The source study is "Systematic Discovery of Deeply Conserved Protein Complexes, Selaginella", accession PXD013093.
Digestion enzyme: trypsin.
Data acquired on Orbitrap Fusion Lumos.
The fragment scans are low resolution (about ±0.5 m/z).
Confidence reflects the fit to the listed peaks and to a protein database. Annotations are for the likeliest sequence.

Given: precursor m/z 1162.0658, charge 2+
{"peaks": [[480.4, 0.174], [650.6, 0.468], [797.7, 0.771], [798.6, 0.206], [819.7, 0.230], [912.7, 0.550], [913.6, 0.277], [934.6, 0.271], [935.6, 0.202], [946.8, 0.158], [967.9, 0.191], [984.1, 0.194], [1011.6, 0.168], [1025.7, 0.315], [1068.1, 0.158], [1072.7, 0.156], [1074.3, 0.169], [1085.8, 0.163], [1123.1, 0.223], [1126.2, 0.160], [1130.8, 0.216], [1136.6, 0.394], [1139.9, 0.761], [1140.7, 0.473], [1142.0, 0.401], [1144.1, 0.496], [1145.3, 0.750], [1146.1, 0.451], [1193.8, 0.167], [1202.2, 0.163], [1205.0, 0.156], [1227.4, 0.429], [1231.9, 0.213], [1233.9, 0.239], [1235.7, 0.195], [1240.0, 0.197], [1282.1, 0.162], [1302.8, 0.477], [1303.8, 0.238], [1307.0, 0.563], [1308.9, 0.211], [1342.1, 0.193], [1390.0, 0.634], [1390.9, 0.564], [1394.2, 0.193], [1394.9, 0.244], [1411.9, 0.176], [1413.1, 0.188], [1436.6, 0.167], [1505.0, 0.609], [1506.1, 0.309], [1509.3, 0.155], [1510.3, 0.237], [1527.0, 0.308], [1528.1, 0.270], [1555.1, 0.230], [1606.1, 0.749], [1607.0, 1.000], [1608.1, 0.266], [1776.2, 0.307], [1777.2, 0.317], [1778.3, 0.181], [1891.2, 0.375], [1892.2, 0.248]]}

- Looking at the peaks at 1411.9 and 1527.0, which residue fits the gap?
  That is a gap of 115.1, so it matches aspartate (D) (residue mass 115.0).

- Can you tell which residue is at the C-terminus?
  Arginine (R)

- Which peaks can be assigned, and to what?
  480.4: y4+
650.6: y6+
797.7: y7+
798.6: y7+ M+1
819.7: b8+
912.7: y8+
913.6: y8+ M+1
934.6: b9+
935.6: b9+ M+1
1025.7: y9+
1139.9: y10+
1140.7: y10+ M+1
1302.8: y11+
1303.8: y11+ M+1
1390.0: y12+
1390.9: y12+ M+1
1394.9: b13-NH3+
1411.9: b13+
1505.0: y13+
1506.1: y13+ M+1
1527.0: b14+
1528.1: b14+ M+1
1606.1: y14+
1776.2: y16+
1777.2: y16+ M+1
1891.2: y17+
1892.2: y17+ M+1

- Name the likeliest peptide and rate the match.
  YGLVDGLTDSYNLDFGLGTFR
Reliability: 0.99

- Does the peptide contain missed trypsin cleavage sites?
  Count: 0.

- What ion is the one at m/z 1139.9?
  m/z 1139.9 is identified as y10+, representing the last 10 residues (NLDFGLGTFR), charge 1+.